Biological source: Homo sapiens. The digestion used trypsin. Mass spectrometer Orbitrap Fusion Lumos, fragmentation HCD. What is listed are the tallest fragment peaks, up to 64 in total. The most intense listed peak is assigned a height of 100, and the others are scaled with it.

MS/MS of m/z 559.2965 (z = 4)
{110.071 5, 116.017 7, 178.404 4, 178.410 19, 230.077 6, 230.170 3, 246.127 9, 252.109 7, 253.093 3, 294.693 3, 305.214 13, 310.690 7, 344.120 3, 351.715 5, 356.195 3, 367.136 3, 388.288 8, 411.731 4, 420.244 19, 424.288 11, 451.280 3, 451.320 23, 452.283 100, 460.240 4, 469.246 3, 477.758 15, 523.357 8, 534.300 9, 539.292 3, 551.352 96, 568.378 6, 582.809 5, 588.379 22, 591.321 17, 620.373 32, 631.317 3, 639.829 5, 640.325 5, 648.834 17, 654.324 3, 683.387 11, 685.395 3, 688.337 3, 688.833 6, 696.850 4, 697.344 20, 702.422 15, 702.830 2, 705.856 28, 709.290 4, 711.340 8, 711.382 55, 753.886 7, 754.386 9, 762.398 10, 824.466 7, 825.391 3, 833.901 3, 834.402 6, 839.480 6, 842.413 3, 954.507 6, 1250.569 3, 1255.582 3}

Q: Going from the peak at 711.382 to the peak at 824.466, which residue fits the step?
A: Gap: 113.084 | Match: leucine or isoleucine (L/I) | Residue mass: 113.084

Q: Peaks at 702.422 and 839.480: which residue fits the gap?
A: The distance between the peaks is 137.058, which fits the residue mass of histidine (H), 137.059.

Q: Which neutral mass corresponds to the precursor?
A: Mass (neutral) 2233.157 Da, computed as (m/z − 1.00728) × 4.

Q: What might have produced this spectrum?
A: [TMTpro]-FVC[Carbamidomethyl]LNDNIDHNHK[TMTpro]
Conf.: 99%

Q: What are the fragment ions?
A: 110.071 = imm(H) | 230.077 = internal ND | 252.109 = internal HN | 253.093 = internal DH | 294.693 = y2^2 | 305.214 = cleaved tag | 344.120 = internal NDN | 351.715 = y3^2 | 367.136 = internal DHN | 411.731 = y4-NH3^2 | 420.244 = y4^2 | 424.288 = a1 | 451.320 = y1 | 452.283 = b1 | 469.246 = y5-NH3^2 | 477.758 = y5^2 | 523.357 = a2 | 534.300 = y6^2 | 551.352 = b2 | 582.809 = y7-NH3^2 | 588.379 = y2 | 591.321 = y7^2 | 639.829 = y8-H2O^2 | 640.325 = y8-NH3^2 | 648.834 = y8^2 | 683.387 = a3 | 685.395 = y3-NH3 | 696.850 = y9-H2O^2 | 697.344 = y9-NH3^2 | 702.422 = y3 | 705.856 = y9^2 | 711.382 = b3 | 753.886 = y10-NH3^2 | 754.386 = y10-NH3^2+i | 762.398 = y10^2 | 824.466 = b4 | 833.901 = y11-NH3^2 | 834.402 = y11-NH3^2+i | 839.480 = y4 | 842.413 = y11^2 | 954.507 = y5